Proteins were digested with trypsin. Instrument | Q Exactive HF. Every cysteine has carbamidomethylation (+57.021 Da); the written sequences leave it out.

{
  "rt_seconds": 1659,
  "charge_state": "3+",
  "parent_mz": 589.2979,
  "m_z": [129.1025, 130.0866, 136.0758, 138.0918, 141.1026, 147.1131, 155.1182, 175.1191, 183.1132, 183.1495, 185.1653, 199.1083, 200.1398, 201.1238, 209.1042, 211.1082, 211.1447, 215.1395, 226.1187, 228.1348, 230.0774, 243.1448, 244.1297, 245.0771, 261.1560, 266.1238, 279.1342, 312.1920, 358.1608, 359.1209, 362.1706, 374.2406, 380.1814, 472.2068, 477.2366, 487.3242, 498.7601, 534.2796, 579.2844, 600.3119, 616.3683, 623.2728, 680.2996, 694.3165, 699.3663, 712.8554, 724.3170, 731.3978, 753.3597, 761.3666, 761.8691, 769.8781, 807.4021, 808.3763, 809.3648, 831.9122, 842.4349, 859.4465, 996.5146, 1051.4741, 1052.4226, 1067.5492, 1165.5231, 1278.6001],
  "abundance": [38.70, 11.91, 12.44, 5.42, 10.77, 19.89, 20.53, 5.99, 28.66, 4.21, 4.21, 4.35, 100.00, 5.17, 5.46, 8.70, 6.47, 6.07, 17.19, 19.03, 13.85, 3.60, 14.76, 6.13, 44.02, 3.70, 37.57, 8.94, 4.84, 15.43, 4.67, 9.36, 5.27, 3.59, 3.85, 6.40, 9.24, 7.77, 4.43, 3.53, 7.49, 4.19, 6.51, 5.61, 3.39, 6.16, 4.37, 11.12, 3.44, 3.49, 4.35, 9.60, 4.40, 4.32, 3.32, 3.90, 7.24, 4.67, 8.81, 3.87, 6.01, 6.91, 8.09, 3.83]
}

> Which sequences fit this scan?
1) NLNDEIAHQDELINK, almost certain, 99%

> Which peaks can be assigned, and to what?
129.10: y1-H2O, 130.09: y1-NH3, 147.11: y1, 200.14: a2, 209.10: internal AH, 211.11: b2-NH3, 228.13: b2, 230.08: internal ND, 243.14: y2-H2O, 244.13: y2-NH3, 245.08: internal DE, 261.16: y2, 266.12: internal HQ, 358.16: internal DEI, 359.12: internal NDE, 374.24: y3, 472.21: internal LNDE, 487.32: y4, 498.76: y8^2, 534.28: y9^2, 616.37: y5, 712.86: y12^2, 731.40: y6, 753.36: b13^2, 761.37: y13-NH3^2, 761.87: y13-NH3^2+i, 769.88: y13^2, 842.43: y7-NH3, 859.45: y7, 996.51: y8, 1067.55: y9

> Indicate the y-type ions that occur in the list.
y1, y2, y3, y4, y5, y6, y7, y8, y9, y12 and y13.

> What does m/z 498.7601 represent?
m/z 498.7601 is identified as y8^2, representing the last 8 residues (HQDELINK), charge 2+.

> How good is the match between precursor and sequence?
Referenced to the computed m/z of 589.2954, the error is +4.3 ppm.

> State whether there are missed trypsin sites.
Count: 0.